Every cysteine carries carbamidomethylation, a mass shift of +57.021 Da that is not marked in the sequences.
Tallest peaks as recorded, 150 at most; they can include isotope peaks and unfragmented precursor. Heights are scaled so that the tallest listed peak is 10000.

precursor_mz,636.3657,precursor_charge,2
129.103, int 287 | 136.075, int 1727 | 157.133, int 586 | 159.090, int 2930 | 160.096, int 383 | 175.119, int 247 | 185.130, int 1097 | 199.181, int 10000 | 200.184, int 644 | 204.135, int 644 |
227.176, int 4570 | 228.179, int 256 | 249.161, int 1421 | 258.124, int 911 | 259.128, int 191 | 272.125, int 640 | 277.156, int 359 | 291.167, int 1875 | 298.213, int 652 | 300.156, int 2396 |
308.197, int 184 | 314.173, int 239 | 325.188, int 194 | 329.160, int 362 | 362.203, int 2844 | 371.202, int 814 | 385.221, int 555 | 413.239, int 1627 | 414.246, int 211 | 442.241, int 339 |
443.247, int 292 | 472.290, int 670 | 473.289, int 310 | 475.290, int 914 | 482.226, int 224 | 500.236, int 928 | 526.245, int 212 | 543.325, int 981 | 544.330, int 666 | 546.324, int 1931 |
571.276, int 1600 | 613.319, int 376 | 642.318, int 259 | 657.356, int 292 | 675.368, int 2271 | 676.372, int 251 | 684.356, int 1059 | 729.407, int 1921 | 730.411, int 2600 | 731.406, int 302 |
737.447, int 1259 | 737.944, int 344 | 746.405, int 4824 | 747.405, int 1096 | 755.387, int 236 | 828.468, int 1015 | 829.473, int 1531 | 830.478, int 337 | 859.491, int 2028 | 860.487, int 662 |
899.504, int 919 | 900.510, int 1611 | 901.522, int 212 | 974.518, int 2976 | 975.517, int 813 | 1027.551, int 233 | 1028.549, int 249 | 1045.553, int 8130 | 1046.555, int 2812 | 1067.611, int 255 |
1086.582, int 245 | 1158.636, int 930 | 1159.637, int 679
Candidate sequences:
1. LLADLAEAIASGK, very strong
Elemental formula: C56H98N14O19
Calculated mass: 1270.7133 Da
Error: +2.8 ppm
Matched intensity: 66%
Bonds covered: 11 of 12
From protein: UDP-N-acetylglucosamine--N-acetylmuramyl-(pentapeptide) pyrophosphoryl-undecaprenol N-acetylglucosamine transferase (murG, Q57C78)
Residues: 356-368
Taxon: Brucella abortus
Precursor neutral mass: 1270.717 Da
Fragment matches: 199.181: a2 | 1045.553: y11 | 746.405: y8 | 227.176: b2 | 974.518: y10 | 362.203: y4 | 1046.555: y11 iso1 | 300.156: internal LAD | 675.368: y7 | 859.491: y9 | 546.324: y6 | 291.167: y3 | 413.239: b4 | 185.130: internal LA | 747.405: y8 iso1 | 1158.636: y12 | 475.290: y5 | 975.517: y10 iso1 | 1159.637: y12 iso1 | 860.487: y9 iso1 | 298.213: b3 | 200.184: a2 iso1 | 204.135: y2 | 272.125: internal AEA | 157.133: internal LA-CO | 657.356: y7-H2O | 129.103: y1-H2O | 228.179: b2 iso1 | 676.372: y7 iso1 | 1028.549: y11-H2O iso1 | 314.173: internal LAE | 1027.551: y11-H2O | 414.246: b4 iso1

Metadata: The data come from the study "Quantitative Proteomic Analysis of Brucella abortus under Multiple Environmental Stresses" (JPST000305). The sample originates from Brucella abortus. Brucella abortus was exposed for 3 h to seven single stresses (serum, nutrient starvation, acid/heat/salt/osmotic, peroxide/nitric oxide, oxygen deficiency, iron limitation, polymyxin B) and a combined multi-stress, then compared with a control grown in tryptic soy broth. Label-free proteomics quantified the proteome changes, with two biological and two technical replicates per condition. The sample: strain: 104-M; material: cells. Digestion protease: trypsin. The instrument was Q Exactive.